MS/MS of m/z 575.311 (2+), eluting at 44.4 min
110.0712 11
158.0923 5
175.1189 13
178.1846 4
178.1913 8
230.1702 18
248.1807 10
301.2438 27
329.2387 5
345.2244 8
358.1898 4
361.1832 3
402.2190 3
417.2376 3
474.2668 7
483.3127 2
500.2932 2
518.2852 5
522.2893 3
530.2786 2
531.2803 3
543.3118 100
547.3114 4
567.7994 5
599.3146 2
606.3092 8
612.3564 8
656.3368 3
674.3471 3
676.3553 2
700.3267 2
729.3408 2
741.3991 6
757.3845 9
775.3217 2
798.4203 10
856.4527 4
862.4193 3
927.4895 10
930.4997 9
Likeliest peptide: [+229.1629]-VM[+15.9949]AEEGLR
Est. probability: 99%
Molecular formula: C45[13C]4H85N12[15N]O16S
Calculated monoisotopic mass: 1148.6062 Da
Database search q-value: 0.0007
Neutral mass: 1148.607 Da
Order not fixed by the main ion series: none
Annotation:
158.0923 → y1-NH3
175.1189 → y1
230.1702 → whole tag
301.2438 → a1
329.2387 → b1
345.2244 → y3
474.2668 → y4
483.3127 → b3-CH4SO
543.3118 → p-CH4SO^2
547.3114 → b3
612.3564 → b4-CH4SO
656.3368 → y6-H2O
674.3471 → y6
676.3553 → b4
741.3991 → b5-CH4SO
757.3845 → y7-CH4SO
798.4203 → b6-CH4SO
862.4193 → b6

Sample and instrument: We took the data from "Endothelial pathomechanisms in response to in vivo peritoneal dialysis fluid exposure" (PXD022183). Material from Homo sapiens was analysed. The protease used was trypsin. How were the spectra acquired? On Q Exactive, using HCD.